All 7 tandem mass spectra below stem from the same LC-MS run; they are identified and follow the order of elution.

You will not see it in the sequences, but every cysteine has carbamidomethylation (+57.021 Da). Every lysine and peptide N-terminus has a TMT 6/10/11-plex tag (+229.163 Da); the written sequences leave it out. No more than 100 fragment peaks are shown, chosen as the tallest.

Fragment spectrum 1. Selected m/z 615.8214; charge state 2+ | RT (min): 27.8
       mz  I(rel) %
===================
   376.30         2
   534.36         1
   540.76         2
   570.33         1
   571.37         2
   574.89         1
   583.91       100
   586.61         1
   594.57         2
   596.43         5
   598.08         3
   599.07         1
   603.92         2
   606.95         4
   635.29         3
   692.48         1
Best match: EM(ox)EGPPGLR
P(correct): 90%
Modified residues: oxidation on M2
Explained intensity: 9%
Protein: GDH/6PGL endoplasmic bifunctional protein (H6PD, O95479)
Order not shown by the fragments: E1-E3, G4-R9
Fragment assignments: 596.43 is y6, 606.95 is parent-H2O++, 635.29 is b3

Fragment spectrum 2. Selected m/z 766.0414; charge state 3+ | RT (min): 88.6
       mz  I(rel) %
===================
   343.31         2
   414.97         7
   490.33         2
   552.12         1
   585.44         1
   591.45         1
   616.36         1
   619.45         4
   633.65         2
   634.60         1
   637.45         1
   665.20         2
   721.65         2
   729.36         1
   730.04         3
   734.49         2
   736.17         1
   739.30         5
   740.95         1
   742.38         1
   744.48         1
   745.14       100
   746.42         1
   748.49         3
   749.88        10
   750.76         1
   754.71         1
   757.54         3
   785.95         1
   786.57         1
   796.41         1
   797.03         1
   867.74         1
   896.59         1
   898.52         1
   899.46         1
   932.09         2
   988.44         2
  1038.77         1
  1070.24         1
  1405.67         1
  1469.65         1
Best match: MVRPDNCPEELYQLM(ox)R
P(correct): 90%
Modified residues: oxidation on M15
Explained intensity: 4%
Protein: Tyrosine-protein kinase Lck (LCK, P06239)
Order not shown by the fragments: M1-D5, N6-R16
Fragment assignments: 414.97 is b5++

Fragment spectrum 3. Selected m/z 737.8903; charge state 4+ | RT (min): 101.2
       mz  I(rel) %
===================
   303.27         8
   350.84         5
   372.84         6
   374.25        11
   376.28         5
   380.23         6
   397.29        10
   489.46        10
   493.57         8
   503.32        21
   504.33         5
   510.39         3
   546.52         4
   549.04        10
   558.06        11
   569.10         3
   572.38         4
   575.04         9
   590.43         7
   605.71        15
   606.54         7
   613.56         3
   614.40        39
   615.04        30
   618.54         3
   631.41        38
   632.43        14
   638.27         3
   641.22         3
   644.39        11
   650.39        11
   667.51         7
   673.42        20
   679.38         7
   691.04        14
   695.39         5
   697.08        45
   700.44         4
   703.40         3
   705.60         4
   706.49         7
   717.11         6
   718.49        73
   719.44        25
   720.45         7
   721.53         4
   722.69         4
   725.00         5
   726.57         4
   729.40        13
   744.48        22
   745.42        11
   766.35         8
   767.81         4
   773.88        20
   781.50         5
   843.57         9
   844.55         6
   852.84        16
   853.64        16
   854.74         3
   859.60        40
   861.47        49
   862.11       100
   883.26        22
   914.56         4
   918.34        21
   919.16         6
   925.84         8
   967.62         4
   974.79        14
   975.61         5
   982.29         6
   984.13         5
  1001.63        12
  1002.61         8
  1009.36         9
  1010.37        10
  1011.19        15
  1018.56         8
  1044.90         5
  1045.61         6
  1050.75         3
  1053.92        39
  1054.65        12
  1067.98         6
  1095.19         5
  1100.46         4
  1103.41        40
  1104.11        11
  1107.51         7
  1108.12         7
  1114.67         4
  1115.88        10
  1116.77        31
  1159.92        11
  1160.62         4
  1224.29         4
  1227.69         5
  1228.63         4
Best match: TGTTQPNGQIPQATHSVSAVLQEAQR
P(correct): 99%
Modified residues: only the fixed ones
Explained intensity: 42%
Protein: Amyloid beta A4 precursor protein-binding family B member 1-interacting protein (APBB1IP, Q7Z5R6)
Order not shown by the fragments: T1-T3, P6-G8, P11-V17, Q25-R26
Fragment assignments: 303.27 is y2, 374.25 is y3, 489.46 is b3, 503.32 is y4, 504.33 is y4 iso1, 572.38 is b4-H2O, 575.04 is y16+++, 590.43 is b4, 614.40 is b10++ or y5-NH3, 631.41 is y5, 632.43 is y5 iso1, 700.44 is b5-H2O, 718.49 is b5, 719.44 is b5 iso1, 744.48 is y6, 745.42 is y6 iso1, 843.57 is y7, 844.55 is y7 iso1, 861.47 is y16++, 914.56 is y8, 918.34 is y17++, 974.79 is b17++, 982.29 is y18++, 1001.63 is y9, 1002.61 is y9 iso1, 1053.92 is b19++, 1103.41 is b20++, 1114.67 is b9, 1159.92 is b21++, 1227.69 is b10, 1228.63 is b10 iso1

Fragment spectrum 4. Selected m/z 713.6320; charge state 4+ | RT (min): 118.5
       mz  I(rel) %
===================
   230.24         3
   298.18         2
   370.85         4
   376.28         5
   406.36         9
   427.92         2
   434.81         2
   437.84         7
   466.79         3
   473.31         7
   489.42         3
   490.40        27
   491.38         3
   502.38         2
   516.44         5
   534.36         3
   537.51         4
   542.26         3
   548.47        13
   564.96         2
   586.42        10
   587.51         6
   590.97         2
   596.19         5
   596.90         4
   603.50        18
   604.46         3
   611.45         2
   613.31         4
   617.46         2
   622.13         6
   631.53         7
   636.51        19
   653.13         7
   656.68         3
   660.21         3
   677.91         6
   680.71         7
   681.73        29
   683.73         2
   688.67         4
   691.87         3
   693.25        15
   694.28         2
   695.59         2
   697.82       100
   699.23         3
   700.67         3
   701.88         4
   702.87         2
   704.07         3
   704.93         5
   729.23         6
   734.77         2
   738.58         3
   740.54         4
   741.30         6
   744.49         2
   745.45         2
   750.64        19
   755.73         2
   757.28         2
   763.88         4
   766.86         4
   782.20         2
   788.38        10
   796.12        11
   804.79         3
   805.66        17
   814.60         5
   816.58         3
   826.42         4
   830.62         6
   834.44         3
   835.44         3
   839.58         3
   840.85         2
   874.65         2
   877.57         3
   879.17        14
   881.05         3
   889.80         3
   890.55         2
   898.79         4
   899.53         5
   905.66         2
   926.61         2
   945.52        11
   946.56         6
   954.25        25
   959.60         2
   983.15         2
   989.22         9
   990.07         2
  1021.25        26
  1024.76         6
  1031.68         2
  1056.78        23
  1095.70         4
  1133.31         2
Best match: KPTM(ox)YPPWDSTFDAHINK
P(correct): 99%
Modified residues: oxidation on M4
Explained intensity: 31%
Protein: Protein kinase C theta type (PRKCQ, Q04759)
Order not shown by the fragments: K1-Y5, P6-D9, S10-F12
Fragment assignments: 376.28 is y1, 406.36 is y5++, 490.40 is y2, 491.38 is y2 iso1, 548.47 is b5++, 586.42 is y3-NH3 or y13+++, 603.50 is y3, 604.46 is y3 iso1, 631.53 is y9++, 740.54 is y4, 750.64 is b15+++, 788.38 is b16+++, 796.12 is b9++, 879.17 is y13++, 926.61 is y6, 1021.25 is b13++, 1056.78 is b14++, 1095.70 is b5

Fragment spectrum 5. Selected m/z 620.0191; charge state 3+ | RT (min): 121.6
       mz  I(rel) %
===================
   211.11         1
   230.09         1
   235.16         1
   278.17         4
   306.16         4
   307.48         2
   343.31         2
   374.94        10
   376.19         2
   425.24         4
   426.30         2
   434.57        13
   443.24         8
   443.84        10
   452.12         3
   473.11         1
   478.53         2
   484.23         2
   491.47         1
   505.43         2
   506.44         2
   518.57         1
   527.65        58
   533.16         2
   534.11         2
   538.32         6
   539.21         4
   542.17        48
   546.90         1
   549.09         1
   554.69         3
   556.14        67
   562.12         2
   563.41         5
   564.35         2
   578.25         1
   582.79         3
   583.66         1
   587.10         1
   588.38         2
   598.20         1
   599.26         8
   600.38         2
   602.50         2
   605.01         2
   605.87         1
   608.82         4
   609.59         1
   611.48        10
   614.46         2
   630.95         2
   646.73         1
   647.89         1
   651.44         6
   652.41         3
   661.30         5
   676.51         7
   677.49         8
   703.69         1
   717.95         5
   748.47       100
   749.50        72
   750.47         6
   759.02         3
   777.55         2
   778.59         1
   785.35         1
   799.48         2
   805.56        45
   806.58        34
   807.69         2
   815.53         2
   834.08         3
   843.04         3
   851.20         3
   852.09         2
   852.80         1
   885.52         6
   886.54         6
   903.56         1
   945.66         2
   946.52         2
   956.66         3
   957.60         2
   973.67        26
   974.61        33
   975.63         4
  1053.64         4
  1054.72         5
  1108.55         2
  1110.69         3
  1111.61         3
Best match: LYGLEPAHPLLYSR
P(correct): 99%
Modified residues: only the fixed ones
Explained intensity: 50%
Protein: Probable fibrosin-1 (FBRS, Q9HAH7)
Order not shown by the fragments: L1-G3, Y12-R14
Fragment assignments: 374.94 is y6++, 425.24 is y3, 426.30 is y3 iso1, 434.57 is y7-H2O++, 527.65 is y9++, 538.32 is y4, 556.14 is b8++, 563.41 is b3, 564.35 is b3 iso1, 651.44 is y5, 652.41 is y5 iso1, 676.51 is b4, 748.47 is y6, 777.55 is a5, 805.56 is b5, 885.52 is y7, 956.66 is y8, 957.60 is y8 iso1, 973.67 is b7, 1053.64 is y9, 1110.69 is b8

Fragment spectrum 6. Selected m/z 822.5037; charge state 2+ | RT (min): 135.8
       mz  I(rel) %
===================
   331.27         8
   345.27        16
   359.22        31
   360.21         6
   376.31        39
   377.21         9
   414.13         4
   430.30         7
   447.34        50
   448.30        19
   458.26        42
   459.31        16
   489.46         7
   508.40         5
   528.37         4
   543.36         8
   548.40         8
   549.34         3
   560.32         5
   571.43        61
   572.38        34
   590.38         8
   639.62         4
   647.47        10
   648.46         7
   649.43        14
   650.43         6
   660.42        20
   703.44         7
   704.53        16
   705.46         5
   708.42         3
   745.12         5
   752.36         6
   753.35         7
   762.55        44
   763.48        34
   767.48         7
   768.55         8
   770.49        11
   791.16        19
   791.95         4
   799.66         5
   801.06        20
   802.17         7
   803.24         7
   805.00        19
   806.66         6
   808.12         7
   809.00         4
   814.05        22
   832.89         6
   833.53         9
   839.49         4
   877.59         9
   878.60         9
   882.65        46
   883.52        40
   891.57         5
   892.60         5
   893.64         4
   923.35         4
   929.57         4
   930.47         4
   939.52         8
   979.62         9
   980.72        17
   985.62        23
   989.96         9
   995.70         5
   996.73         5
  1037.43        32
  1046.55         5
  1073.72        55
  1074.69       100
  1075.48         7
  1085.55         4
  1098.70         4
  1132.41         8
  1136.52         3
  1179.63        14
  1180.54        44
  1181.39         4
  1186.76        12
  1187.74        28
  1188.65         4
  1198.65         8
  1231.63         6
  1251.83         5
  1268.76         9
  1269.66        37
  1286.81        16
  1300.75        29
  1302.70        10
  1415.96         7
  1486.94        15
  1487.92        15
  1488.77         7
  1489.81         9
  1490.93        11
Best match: EVLPVDITTAK
P(correct): 99%
Modified residues: only the fixed ones
Explained intensity: 35%
Protein: Protein Spindly (SPDL1, Q96EA4)
Order not shown by the fragments: P4-V5
Fragment assignments: 331.27 is a1, 359.22 is b1, 360.21 is b1 iso1, 376.31 is y1, 377.21 is y1 iso1, 447.34 is y2, 448.30 is y2 iso1, 458.26 is b2, 459.31 is b2 iso1, 543.36 is a3, 548.40 is y3, 549.34 is y3 iso1, 571.43 is b3, 649.43 is y4, 762.55 is y5, 767.48 is b5, 877.59 is y6, 882.65 is b6, 995.70 is b7, 1073.72 is y8, 1179.63 is b9-H2O, 1186.76 is y9, 1268.76 is b10

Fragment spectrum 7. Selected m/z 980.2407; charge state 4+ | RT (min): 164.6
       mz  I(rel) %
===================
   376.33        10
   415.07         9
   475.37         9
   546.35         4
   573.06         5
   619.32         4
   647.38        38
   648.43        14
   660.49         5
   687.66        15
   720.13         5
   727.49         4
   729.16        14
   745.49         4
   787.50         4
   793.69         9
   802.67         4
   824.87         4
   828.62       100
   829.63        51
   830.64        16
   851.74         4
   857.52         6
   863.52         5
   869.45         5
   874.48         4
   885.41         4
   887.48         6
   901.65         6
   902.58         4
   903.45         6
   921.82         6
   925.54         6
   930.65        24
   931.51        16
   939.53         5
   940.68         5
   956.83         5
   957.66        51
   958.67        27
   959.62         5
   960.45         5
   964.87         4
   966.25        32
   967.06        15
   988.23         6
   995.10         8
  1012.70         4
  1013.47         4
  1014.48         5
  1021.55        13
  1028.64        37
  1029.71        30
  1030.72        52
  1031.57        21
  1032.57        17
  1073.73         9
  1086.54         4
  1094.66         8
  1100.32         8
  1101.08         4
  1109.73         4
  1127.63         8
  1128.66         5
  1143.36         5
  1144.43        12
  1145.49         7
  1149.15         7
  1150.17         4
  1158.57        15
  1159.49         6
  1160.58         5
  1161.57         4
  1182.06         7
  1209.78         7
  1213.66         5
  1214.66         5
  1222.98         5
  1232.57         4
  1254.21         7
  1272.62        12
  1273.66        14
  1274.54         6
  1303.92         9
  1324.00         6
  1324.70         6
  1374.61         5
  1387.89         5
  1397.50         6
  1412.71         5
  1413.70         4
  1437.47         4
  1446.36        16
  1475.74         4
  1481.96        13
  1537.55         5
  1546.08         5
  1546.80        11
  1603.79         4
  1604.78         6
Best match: GGSSEPGTELQTTEQQAGASASMAVDAVAEPANAVK
P(correct): 99%
Modified residues: only the fixed ones
Explained intensity: 46%
Protein: E3 ubiquitin-protein ligase RNF213 (RNF213, Q63HN8)
Order not shown by the fragments: G1-E5, P6-Q11, T12-E14, Q15-G18, A19-S20, A21-V28, P31-A32
Fragment assignments: 376.33 is y1, 415.07 is y6++, 475.37 is y2, 546.35 is y3, 647.38 is b5, 648.43 is b5 iso1, 660.49 is y4, 828.62 is y6, 829.63 is y6 iso1, 930.65 is y17++ or b16++, 957.66 is y7, 958.67 is y7 iso1, 966.25 is y18++, 1028.64 is y8, 1029.71 is y8 iso1, 1073.73 is b20++, 1100.32 is b21-H2O++, 1109.73 is y9-H2O, 1158.57 is y22++, 1272.62 is b11, 1603.79 is b14

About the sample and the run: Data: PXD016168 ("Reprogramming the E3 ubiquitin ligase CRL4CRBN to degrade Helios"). Material from Homo sapiens was analysed. Recorded for this sample: run type: fraction series; strain: Jurkat; material: cells; health: T-cell acute lymphoblastic leukemia cell line; time: 4 hours; tmt channels: vehicle (DMSO) x3, ALV1 1 µM, ALV2 1 µM; fraction: 24. Protein cleavage by trypsin. Acquired on Orbitrap Fusion Lumos with CID. Low-resolution MS/MS; allow 0.5 m/z on fragment masses.